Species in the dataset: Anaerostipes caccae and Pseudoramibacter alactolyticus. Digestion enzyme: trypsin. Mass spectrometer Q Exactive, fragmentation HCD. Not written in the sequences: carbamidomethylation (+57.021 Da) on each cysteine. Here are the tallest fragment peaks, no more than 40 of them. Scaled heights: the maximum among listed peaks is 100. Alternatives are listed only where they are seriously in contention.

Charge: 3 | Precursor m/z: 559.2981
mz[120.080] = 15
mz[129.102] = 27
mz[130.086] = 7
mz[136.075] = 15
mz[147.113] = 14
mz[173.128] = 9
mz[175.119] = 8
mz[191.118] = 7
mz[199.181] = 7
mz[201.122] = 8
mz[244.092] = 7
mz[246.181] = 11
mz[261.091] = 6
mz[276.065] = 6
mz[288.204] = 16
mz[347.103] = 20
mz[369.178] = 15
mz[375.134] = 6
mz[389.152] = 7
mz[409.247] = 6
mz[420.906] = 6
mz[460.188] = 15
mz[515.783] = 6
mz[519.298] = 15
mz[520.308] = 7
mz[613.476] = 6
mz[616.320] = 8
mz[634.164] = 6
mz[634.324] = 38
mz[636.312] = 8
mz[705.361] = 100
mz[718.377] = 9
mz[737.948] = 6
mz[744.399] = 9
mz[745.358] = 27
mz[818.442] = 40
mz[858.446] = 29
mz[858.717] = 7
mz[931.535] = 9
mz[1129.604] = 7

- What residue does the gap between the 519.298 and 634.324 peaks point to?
  Peak-to-peak difference 115.026; matches aspartate (D), residue mass 115.027.

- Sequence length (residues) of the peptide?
  14 amino acid residues.

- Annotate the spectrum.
  129.10 (y1-H2O), 130.09 (y1-NH3), 147.11 (y1), 244.09 (internal NE), 246.18 (y2), 261.09 (internal EM), 276.07 (internal DC), 347.10 (internal ADC), 375.13 (internal NEM), 389.15 (internal DCL), 460.19 (internal LADC), 519.30 (y4), 616.32 (b5), 634.32 (y5), 705.36 (y6), 745.36 (b6), 818.44 (y7), 858.45 (b7), 931.54 (y8)

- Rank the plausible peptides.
  LKNEMELLADCLVK
Certainty: firm
Lower-ranked matches: none found

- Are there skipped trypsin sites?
  1 (after K2).

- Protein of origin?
  Galactose-1-phosphate uridylyltransferase (galT, B0MBH9, Anaerostipes caccae), residues 413 to 426.